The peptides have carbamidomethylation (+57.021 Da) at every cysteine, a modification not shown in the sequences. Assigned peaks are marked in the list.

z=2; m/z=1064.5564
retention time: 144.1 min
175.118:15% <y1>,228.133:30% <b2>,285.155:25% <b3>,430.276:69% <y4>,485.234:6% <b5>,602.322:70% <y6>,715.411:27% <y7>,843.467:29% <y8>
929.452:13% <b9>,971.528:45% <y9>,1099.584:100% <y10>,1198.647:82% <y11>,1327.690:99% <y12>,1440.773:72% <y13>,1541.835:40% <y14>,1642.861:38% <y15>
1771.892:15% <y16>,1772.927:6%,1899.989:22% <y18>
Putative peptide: VQGAETTLEVQQQLGDGVVR picked at isotope +1
Estimated probability: 90%
Next best: none close
Molecular formula: C89H151N27O33
Matched intensity: 99%
Order not shown by the fragments: V1-Q2, G15-D16, G17-V19

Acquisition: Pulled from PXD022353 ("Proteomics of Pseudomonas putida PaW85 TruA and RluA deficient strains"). The sample was sourced from Pseudomonas putida KT2440. Conditions of this sample: strain: PaW85 (KT2440 isogenic); material: whole cells; genotype: truA deletion; medium: M9 glucose + casamino acids; time: mid-log phase. Protease used: trypsin. The data come from LTQ Orbitrap XL.